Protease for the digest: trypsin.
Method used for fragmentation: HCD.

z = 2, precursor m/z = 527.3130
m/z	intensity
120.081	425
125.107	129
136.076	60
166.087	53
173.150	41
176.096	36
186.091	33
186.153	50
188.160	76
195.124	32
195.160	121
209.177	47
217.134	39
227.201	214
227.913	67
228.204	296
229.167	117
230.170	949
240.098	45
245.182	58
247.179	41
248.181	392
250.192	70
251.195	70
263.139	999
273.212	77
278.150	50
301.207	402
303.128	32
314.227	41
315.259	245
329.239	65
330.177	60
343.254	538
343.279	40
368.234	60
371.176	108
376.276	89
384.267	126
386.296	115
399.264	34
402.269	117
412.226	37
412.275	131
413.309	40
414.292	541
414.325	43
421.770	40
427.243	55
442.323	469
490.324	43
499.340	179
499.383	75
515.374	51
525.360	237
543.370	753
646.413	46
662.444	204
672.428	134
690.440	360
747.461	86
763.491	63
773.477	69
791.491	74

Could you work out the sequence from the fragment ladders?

The precursor sits at m/z 527.3130 with charge 2+, so the neutral mass is 1052.611 Da.

b fragments, read from the N-terminus, starting with one proton (1.007):
b1 343.254: +342.247 = L/I with the terminal +229.16
b2 442.323: +99.069 = V
b3 543.370: +101.047 = T
b4 690.440: +147.070 = F
b5 791.491: +101.051 = T
Gap between the last b ion and the whole peptide (MH+, less water): 244.12 = maybe F + P, or L/I + M; order not shown

Sequence with mass gaps: (+229.16)-LVTFT<244.12>. Each L may be isoleucine.

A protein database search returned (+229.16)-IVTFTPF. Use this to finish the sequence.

244.12 = PF (calculated 244.121)
The whole peptide comes to 1052.611 Da, against 1052.611 measured.

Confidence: 98%
Fragment ions: 120.081 (F immonium), 166.087 (y1), 230.170 (tag ion), 263.139 (y2), 315.259 (a1), 343.254 (b1), 414.325 (a2), 442.323 (b2), 515.374 (a3), 525.360 (b3-H2O), 543.370 (b3), 662.444 (a4), 672.428 (b4-H2O), 690.440 (b4), 763.491 (a5), 773.477 (b5-H2O), 791.491 (b5)